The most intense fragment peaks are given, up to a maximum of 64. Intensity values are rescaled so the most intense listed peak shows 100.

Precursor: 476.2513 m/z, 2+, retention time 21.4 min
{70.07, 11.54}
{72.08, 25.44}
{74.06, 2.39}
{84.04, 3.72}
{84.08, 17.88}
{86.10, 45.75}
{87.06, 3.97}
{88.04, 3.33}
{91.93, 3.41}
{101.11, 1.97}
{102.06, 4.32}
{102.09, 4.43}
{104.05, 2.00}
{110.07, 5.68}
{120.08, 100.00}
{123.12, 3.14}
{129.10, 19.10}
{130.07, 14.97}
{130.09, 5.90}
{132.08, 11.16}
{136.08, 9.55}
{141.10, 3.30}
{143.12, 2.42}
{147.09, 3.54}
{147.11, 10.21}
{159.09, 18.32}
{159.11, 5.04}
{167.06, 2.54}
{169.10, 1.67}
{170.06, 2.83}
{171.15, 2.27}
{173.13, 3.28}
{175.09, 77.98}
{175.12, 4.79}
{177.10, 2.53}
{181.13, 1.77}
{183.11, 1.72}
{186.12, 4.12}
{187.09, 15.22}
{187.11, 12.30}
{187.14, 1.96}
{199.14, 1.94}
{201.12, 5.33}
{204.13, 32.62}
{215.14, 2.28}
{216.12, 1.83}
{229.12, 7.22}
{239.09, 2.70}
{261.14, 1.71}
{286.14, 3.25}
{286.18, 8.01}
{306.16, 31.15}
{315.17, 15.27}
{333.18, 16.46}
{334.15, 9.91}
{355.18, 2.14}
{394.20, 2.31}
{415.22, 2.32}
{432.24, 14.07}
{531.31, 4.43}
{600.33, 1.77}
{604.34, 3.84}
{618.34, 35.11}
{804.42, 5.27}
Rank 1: FWSVVEGK - confident, 99%
Mods: none; Theoretical neutral mass: 950.4862 Da; Bonds covered: 7 of 7; Protein: Phenylalanine and histidine ammonia-lyase (COPRO5265_0906, B5Y8Z0); Residues: 12-19; Precursor neutral mass: 950.488 Da; Order not fixed by the main ion series: none
Assignments: imm(V) = 72.08; imm(E-H2O) = 84.04; imm(K-NH3) = 84.08; imm(K) = 101.11; imm(E) = 102.06; imm(F) = 120.08; y(1)-H2O = 129.10; y(1)-NH3 = 130.09; y(1) = 147.11; imm(W) = 159.09; VV-CO internal = 171.15; y(2)-H2O = 186.12; y(2)-NH3 = 187.11; VV internal = 199.14; VE-CO internal = 201.12; y(2) = 204.13; VE internal = 229.12; VEG internal = 286.14; SVV internal = 286.18; a(2) = 306.16; y(3)-H2O = 315.17; y(3) = 333.18; b(2) = 334.15; y(7)-NH3++ = 394.20; y(4)-NH3 = 415.22; y(4) = 432.24; y(5) = 531.31; y(6)-H2O = 600.33; y(6) = 618.34; y(7) = 804.42

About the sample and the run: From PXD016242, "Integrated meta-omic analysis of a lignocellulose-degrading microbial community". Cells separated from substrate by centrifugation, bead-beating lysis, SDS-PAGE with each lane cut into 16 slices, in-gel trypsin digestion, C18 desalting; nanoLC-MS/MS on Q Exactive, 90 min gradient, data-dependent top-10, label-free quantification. Experimental condition: organism: SEM1b microbial consortium (Ruminiclostridium thermocellum, Coprothermobacter proteolyticus, Methanothermobacter thermautotrophicus and others); material: cells from culture; medium: spruce cellulose medium; time: 13 h. Proteins were proteolysed with trypsin. The fragmentation method was HCD, and the measurements were made on Q Exactive.